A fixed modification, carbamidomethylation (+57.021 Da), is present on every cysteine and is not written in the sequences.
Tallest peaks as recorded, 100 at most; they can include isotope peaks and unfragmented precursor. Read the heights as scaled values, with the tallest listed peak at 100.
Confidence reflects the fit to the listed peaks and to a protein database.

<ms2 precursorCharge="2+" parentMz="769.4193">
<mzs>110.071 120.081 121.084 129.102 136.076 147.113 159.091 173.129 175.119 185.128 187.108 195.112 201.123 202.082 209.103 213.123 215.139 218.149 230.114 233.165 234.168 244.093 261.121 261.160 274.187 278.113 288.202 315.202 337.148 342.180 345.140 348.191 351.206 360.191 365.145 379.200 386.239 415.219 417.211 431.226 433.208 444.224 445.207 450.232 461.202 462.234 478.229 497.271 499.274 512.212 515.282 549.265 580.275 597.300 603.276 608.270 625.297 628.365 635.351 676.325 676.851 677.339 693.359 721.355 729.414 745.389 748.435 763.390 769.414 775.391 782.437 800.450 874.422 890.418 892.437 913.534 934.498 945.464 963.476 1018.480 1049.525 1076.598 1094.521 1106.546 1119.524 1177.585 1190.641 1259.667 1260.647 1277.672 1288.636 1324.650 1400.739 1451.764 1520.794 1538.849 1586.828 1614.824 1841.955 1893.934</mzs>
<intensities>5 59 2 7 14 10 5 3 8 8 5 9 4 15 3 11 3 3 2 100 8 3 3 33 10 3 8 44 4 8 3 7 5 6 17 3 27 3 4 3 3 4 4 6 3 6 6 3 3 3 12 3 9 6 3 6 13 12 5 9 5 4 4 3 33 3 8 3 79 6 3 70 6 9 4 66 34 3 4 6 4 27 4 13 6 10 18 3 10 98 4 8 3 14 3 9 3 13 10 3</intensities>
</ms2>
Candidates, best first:
* FISNYLATLEAPAK | firm, 99%
Calculated mass: 1536.8188 Da; Cleavages seen: 12 of 13; Order not shown by the fragments: F1-I2
Peak labels:
233.165,a2
1277.672,y12
769.414,parent(2+)
800.450,y8
913.534,y9
120.081,imm. F
315.202,y3
261.160,b2
729.414,y7
1076.598,y10
386.239,y4
1190.641,y11
365.145,internal SNY
202.082,internal SN
136.076,imm. Y
625.297,b5
628.365,y6
515.282,y5
1260.647,y12-NH3
147.113,y1
185.128,internal LA
234.168,a2 13C
129.102,y1-H2O
348.191,b3
478.229,internal ISNY
462.234,b4
597.300,a5
608.270,b5-NH3
444.224,b4-H2O
201.123,y2-NH3
445.207,b4-NH3
278.113,internal NY
218.149,y2
1259.667,y12-H2O
721.355,b6-NH3
415.219,internal ATLE
497.271,y5-H2O
782.437,y8-H2O
215.139,internal TL
121.084,imm. F 13C

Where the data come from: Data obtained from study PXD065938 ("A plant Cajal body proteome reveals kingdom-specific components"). Organism of origin: Nicotiana benthamiana. Protein cleavage by trypsin. Fragment m/z values are singly charged equivalents where a charge could be assigned, and as recorded otherwise.